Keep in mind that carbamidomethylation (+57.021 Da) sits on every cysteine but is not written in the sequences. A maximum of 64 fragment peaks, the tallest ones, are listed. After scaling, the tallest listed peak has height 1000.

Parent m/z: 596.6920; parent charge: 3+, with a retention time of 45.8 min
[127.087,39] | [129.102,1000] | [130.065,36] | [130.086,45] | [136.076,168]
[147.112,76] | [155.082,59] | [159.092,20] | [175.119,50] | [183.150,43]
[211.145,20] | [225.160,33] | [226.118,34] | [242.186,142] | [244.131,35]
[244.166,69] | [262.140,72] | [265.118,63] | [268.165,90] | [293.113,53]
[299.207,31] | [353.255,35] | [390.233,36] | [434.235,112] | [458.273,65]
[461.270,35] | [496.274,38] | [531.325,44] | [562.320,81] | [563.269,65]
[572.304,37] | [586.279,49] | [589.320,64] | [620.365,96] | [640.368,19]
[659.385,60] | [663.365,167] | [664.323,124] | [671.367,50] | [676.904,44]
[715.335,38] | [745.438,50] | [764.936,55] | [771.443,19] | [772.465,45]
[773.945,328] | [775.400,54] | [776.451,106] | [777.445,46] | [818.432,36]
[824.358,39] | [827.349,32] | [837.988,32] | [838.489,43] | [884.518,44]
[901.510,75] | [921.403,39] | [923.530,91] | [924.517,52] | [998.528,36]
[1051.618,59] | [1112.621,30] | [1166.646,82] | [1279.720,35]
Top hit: IKPAVIKYLISH[Oxidation]SFR
Assignment confidence: long shot, 30%
Lower-ranked matches: n/a
Measured neutral mass: 1787.054 Da
Annotated peaks: immonium Y at 136.076, y1 at 175.119, b2-NH3 at 225.160, b2 at 242.186, y10^2 at 640.368, y13-H2O^2 at 764.936, y13^2 at 773.945, y14^2 at 837.988, y14^2 13C at 838.489, y9 at 1166.646, y10 at 1279.720

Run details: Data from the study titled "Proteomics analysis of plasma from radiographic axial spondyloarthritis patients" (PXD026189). The sample comes from Homo sapiens. The sample: material: depleted plasma; time: baseline; treatment: none (pre-treatment); clinical group: axial spondyloarthritis, non-responder. Digestion protease: trypsin. Mass spectrometer used: Q Exactive HF.